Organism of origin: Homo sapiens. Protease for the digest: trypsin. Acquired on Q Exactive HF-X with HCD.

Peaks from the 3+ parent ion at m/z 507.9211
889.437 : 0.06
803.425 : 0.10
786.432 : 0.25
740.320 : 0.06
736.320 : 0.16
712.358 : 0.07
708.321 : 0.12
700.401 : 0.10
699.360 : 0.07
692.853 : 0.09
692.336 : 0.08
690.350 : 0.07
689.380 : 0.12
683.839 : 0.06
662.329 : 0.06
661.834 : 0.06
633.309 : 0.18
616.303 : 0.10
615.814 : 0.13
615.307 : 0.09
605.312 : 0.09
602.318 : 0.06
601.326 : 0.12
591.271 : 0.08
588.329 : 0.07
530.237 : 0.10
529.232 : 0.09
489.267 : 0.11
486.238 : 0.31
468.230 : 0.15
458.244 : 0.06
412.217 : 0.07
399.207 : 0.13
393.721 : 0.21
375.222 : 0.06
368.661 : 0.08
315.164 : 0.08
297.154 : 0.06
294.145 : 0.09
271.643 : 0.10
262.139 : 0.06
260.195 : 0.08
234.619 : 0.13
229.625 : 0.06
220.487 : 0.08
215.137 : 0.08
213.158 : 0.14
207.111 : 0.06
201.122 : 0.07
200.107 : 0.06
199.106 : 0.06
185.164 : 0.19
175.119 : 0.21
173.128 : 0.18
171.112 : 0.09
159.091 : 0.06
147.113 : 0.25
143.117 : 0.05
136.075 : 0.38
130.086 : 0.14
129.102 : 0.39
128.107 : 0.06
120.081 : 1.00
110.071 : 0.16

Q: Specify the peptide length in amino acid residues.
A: It has 13 residues.

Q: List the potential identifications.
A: RNQSFCPTVNLDK
ID confidence: confident, 99%
Alternative assignments: -

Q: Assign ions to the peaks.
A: 147.113 (y1+); 262.139 (y2+); 375.222 (y3+); 489.267 (y4+); 588.329 (y5+); 689.380 (y6+); 786.432 (y7+); 393.721 (y7++); 889.437 (y8+); 399.207 (b3+); 200.107 (b3++); 486.238 (b4+); 633.309 (b5+); 736.320 (b6+); 368.661 (b6++); 129.102 (y1-H2O+); 130.086 (y1-NH3+); 468.230 (b4-H2O+); 234.619 (b4-H2O++); 615.307 (b5-H2O+); 458.244 (a4+); 605.312 (a5+); 708.321 (a6+); 171.112 (int. PT-CO); 173.128 (int. TV-CO); 199.106 (int. PT); 201.122 (int. TV); 297.154 (int. TVN-H2O); 315.164 (int. TVN); 412.217 (int. PTVN); 120.081 (F immonium)

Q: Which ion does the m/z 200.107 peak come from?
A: The peak at m/z 200.107 is b3++: the first 3 residues (RNQ), charge 2+.